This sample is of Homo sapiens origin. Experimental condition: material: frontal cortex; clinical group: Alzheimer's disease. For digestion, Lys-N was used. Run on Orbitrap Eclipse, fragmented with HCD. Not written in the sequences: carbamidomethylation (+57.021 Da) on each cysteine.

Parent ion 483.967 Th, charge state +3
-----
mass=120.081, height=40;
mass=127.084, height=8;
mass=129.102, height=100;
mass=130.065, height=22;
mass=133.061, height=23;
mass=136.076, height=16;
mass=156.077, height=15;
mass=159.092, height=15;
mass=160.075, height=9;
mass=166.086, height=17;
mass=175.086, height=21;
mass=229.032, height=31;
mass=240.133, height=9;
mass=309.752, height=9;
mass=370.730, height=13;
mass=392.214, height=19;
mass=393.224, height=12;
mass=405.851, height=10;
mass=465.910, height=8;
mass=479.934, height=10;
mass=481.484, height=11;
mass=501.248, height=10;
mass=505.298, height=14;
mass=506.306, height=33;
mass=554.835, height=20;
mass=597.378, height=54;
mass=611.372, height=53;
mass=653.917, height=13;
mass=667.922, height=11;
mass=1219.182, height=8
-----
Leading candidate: KRRLADLTGPIIP (prob. 90%)
Modified residues: none
Chemical formula: C65H116N20O17
Theoretical neutral mass: 1448.8827 Da
Share of listed intensity explained: 20%
Bond coverage: 5 of 12
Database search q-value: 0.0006
Protein: Tropomodulin-1 (TMOD1, P28289)
Location: 341-353
Residues whose order the peaks leave open: K1-D6, L7-G9
Peak annotations: 370.73 is b6++, 506.31 is b9++, 554.84 is b10++, 611.37 is b11++, 667.92 is b12++